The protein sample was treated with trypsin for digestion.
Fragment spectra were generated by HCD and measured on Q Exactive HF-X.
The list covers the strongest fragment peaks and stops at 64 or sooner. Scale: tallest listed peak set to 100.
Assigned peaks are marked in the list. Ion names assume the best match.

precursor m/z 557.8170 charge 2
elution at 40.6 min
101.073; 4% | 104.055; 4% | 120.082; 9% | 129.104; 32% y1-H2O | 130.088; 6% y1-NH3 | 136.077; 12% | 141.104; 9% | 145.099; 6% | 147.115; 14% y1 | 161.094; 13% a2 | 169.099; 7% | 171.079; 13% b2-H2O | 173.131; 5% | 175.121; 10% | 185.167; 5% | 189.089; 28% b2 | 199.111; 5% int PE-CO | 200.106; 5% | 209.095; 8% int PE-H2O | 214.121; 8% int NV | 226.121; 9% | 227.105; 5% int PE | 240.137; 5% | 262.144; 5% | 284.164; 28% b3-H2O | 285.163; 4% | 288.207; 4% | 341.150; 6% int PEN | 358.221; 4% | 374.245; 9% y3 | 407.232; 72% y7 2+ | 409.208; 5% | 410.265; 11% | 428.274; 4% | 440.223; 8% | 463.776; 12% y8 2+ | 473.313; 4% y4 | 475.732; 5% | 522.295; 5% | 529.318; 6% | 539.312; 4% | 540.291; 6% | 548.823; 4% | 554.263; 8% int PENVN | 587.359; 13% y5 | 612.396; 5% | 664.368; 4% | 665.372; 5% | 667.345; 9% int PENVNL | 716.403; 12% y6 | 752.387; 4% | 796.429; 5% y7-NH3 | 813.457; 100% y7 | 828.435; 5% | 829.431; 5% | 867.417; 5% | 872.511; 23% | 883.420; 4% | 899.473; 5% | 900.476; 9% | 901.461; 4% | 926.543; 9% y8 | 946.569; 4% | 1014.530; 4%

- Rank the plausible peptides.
  TSLPENVNLK
Reliability: 99%
Next best: n/a

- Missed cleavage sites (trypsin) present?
  Missed cleavages: none.

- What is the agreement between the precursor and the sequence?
  theoretical_mz=557.8088; error=+14.8 ppm.

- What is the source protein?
  Aminopeptidase P family protein (KIJ07_06375, A0ABS7V522, Leuconostoc gelidum), residues 68 to 77 (other genes whose proteins hold it: 1).

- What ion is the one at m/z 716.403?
  The peak at m/z 716.403 is assigned to y6, which represents the last 6 residues (ENVNLK), charge 1+.